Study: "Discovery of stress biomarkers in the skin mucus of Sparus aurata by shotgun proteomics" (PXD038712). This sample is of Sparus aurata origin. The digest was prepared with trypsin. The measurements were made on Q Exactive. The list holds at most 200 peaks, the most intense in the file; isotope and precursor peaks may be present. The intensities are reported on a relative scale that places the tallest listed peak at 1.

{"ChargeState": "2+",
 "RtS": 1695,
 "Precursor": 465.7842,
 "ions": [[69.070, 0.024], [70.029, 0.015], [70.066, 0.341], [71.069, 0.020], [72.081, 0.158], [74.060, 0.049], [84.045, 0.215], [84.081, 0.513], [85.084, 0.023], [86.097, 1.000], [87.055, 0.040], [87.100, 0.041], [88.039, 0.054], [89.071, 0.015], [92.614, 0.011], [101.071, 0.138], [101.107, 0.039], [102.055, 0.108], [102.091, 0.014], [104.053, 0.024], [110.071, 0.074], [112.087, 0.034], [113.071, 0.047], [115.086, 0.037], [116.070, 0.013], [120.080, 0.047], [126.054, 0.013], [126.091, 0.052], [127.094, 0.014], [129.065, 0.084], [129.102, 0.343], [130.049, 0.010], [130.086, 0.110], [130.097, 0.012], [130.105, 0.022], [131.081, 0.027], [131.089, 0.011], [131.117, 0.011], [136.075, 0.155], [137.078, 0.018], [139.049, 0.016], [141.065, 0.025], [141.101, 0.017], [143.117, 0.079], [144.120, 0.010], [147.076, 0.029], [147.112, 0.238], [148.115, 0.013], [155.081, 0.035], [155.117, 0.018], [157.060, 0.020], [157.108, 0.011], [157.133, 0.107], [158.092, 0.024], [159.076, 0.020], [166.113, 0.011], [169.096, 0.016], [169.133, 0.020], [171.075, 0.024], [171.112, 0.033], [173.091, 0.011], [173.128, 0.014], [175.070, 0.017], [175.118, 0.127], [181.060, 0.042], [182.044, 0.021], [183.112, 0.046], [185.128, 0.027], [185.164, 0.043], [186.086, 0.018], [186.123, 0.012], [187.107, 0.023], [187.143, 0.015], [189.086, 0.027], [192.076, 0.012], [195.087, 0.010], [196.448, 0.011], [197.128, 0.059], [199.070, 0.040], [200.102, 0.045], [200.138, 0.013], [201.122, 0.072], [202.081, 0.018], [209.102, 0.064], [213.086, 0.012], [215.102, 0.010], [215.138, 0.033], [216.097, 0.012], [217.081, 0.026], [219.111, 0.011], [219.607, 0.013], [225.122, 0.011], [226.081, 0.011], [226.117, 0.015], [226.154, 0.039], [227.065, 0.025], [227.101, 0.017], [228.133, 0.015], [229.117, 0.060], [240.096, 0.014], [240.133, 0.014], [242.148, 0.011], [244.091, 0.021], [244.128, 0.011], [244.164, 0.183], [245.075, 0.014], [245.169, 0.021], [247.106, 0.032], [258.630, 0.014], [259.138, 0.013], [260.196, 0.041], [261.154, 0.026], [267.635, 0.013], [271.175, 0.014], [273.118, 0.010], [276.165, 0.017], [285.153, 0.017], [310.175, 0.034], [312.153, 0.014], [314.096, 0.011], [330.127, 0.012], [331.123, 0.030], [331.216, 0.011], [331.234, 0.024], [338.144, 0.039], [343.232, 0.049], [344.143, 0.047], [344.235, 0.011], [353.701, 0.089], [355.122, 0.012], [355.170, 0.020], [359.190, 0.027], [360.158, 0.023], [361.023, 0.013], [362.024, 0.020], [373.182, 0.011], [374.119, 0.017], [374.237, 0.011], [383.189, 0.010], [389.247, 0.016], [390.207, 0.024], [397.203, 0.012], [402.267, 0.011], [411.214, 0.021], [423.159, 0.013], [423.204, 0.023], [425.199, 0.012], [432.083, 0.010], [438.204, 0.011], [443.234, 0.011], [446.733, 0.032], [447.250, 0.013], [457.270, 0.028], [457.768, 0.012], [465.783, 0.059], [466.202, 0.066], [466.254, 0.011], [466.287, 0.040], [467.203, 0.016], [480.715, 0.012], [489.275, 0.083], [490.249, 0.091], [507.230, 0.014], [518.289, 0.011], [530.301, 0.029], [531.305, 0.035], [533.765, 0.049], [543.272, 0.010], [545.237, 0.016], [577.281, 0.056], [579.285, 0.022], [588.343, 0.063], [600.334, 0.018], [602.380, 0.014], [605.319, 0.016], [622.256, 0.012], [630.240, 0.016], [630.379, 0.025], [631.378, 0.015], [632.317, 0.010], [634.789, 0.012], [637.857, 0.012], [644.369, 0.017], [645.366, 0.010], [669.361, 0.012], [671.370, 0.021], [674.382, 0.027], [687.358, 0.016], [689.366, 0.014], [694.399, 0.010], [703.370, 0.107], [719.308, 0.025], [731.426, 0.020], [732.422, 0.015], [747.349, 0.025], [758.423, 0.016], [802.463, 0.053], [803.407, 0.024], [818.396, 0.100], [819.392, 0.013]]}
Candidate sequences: {"KAESLAALK": "near certain, 98%"}
PTMs: none
Molecular formula: C41H75N11O13
Calculated mass: 929.5546 Da
Matched intensity: 36%
Backbone bonds with an ion: 7 of 8
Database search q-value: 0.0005
Measured neutral mass: 929.554 Da
Peaks accounted for: Imm-E-H2O = 84.045, Imm-K-NH3 = 84.081, Imm-K-NH3 iso1 = 85.084, Imm-L/I = 86.097, Imm-L/I iso1 = 87.100, a1+ = 101.107, Imm-E = 102.055, y1-H2O+ = 129.102, y1-NH3+ = 130.086, y1+ = 147.112, y1+ iso1 = 148.115, b2-NH3+ = 183.112, b2+ = 200.138, y2+ = 260.196, b3-NH3+ = 312.153, y3+ = 331.234, y4+ = 402.267, p-NH3++ = 457.270, p-NH3++ iso1 = 457.768, p++ = 465.783, p++ iso1 = 466.287, b6+ = 600.334, y6+ = 602.380, b7+ = 671.370, y7+ = 731.426, y7+ iso1 = 732.422, y8+ = 802.463
Another precursor seems to contribute: IDDVVNTR (2+), giving y1+ = 175.118, b2+ = 229.117, y2+ = 276.165, b3+ = 344.143, y3+ = 390.207, y4+ = 489.275, y5+ = 588.343, y6+ = 703.370, y7+ = 818.396